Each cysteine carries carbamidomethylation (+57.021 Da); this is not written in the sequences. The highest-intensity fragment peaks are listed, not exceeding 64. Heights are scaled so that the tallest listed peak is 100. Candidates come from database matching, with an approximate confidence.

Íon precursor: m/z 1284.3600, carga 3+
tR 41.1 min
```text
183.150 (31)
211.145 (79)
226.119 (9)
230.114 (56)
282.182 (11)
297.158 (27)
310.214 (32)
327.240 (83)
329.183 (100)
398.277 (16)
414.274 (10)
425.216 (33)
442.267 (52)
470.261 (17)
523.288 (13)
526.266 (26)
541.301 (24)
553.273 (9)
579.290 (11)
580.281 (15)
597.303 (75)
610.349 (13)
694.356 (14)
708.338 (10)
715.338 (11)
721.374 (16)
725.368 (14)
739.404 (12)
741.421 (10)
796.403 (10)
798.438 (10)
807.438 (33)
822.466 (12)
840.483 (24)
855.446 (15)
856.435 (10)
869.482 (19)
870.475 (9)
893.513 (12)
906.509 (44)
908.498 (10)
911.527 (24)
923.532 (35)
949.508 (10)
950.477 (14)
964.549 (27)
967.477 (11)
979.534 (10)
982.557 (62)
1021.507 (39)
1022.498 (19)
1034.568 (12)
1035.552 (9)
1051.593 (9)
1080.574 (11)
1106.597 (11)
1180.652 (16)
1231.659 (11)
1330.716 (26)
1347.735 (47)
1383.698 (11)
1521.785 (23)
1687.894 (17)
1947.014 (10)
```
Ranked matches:
* TQVIPTTVAAPTPAQAQITATGQQQPQAQPAQTQAPLV (confidence 0.60)
Observed mass: 3850.058 Da
Explained peaks:
230.114  b2 +TQ
329.183  b3 +V
442.267  b4 +I
741.421  b7 +PTT
840.483  b8 +V
911.527  b9 +A
982.557  b10 +A
1180.652  b12 +PT
310.214  y3-H2O
610.349  y6-H2O
739.404  y7-NH3
906.509  y9-H2O
1034.568  y10-H2O
1035.552  y10-NH3
1106.597  y11-NH3
822.466  b8-H2O
893.513  b9-H2O
964.549  b10-H2O
414.274  a4
282.182  int. APL
297.158  int. PAQ
425.216  int. QPQA
470.261  int. PTTVA
526.266  int. PAQTQ
541.301  int. PTTVAA
597.303  int. PAQTQA

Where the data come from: Organism: Homo sapiens. The method of fragmentation was HCD.